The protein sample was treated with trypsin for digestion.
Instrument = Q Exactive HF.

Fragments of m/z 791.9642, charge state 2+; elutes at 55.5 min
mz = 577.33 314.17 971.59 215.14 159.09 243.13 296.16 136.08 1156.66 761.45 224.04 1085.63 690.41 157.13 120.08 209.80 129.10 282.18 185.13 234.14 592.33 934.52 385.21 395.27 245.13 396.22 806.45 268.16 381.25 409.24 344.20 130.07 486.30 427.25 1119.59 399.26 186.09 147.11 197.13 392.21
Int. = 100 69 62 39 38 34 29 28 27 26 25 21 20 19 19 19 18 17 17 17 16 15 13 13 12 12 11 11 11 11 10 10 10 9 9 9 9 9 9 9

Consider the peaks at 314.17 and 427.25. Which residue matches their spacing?
The spacing comes out at 113.08. That corresponds to leucine or isoleucine (L/I), residue mass 113.08.

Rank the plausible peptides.
EIAIANPIALPFVSK
Certainty: almost certain

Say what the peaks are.
y5: 577.33
b3: 314.17
y9: 971.59
a2: 215.14
b2: 243.13
b3-H2O: 296.16
y11: 1156.66
y7: 761.45
y10: 1085.63
y6: 690.41
int(IA-CO): 157.13
Imm-F: 120.08
y1-H2O: 129.10
int(PIA): 282.18
int(IA): 185.13
y2: 234.14
int(PIAL): 395.27
int(PF): 245.13
int(IANP): 396.22
b4-H2O: 409.24
int(PFV): 344.20
y9++: 486.30
b4: 427.25
a4: 399.26
int(AN): 186.09
y1: 147.11